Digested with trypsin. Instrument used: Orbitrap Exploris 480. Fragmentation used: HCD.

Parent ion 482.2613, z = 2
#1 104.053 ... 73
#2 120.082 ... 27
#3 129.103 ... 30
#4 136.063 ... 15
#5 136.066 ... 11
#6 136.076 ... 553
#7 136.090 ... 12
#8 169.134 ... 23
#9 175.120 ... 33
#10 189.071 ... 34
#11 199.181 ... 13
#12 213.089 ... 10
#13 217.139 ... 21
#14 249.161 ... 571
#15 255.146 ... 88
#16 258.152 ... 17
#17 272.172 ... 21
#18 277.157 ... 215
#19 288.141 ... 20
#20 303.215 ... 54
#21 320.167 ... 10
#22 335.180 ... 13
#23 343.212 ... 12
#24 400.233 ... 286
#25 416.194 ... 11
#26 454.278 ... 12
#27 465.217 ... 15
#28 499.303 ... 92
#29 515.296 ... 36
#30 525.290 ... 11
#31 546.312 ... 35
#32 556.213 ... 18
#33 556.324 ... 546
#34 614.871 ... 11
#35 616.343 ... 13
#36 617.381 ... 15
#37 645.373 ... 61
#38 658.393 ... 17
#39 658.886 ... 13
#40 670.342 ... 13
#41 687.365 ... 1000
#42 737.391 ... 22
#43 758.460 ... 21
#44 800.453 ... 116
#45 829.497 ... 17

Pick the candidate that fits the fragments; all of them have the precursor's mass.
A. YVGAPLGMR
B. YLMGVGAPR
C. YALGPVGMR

It's B: YLMGVGAPR.

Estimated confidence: 99%
What each peak is: 687.365 (y(7)) | 249.161 (a(2)) | 136.076 (Imm-Y) | 556.324 (y(6)) | 400.233 (y(4)) | 277.157 (b(2)) | 800.453 (y(8)) | 499.303 (y(5)) | 255.146 (y(2)-NH3) | 104.053 (Imm-M) | 189.071 (MG internal) | 175.120 (y(1)) | 272.172 (y(2)) | 288.141 (MGV internal) | 465.217 (b(4)) | 670.342 (y(7)-NH3) | 343.212 (y(3))
Likely co-fragmented peptide: RLEFVLATPDKR (3+), giving 303.215 (y(2)) | 515.296 (y(4)) | 616.343 (y(5)) | 645.373 (b(5)) | 758.460 (b(6)) | 829.497 (b(7))